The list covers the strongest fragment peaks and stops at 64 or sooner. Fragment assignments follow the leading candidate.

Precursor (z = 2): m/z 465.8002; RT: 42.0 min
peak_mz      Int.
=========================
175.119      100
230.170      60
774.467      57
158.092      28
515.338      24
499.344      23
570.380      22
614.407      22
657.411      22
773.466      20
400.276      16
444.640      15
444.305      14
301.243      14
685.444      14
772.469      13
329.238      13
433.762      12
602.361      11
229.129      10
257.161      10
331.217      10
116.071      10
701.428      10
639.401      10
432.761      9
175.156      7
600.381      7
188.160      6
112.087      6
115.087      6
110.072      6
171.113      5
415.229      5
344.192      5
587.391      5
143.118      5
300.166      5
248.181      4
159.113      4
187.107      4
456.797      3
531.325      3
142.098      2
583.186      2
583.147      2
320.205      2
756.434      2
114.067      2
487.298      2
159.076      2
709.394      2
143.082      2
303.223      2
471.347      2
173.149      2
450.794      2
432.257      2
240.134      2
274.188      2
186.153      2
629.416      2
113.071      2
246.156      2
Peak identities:
y1	175.12
whole tag	230.17
y1-NH3	158.09
b3	499.34
b4	570.38
b5	657.41
b2	400.28
a1	301.24
b1	329.24
y6	602.36
y2-NH3	257.16
b5-H2O	639.40
immonium R-NH3	112.09
AV internal	171.11
y4-NH3	415.23
y3-NH3	344.19
AV-CO internal	143.12
SV-CO internal	159.11
SV internal	187.11
p-H2O^2	456.80
y5	531.33
AS internal	159.08
a3	471.35
y4	432.26
y2	274.19
a5	629.42
Best hit: (+229.16)-VAVASVR
P(correct): 0.99
Modified residues: a TMT 6/10/11-plex tag on the N-terminus
Monoisotopic mass: 929.5861 Da
Explained intensity: 54%
Bonds covered: 6 of 6
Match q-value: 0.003
Source protein: Ribosomal oxygenase 1 (Riox1, Q9JJF3)
Residues: 72-78
Organism: Mus musculus
Neutral mass: 929.586 Da

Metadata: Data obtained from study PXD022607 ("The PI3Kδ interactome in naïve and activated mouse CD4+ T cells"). Organism(s): Mus musculus. Recorded for this sample: material: CD4+ T cell blasts; extract: streptavidin affinity purification; mixed: p110δ-AviTag vs control pull-down, unstimulated vs TCR-stimulated. Cleavage enzyme: trypsin. The instrument in this experiment was Q Exactive Plus; ions were fragmented by HCD.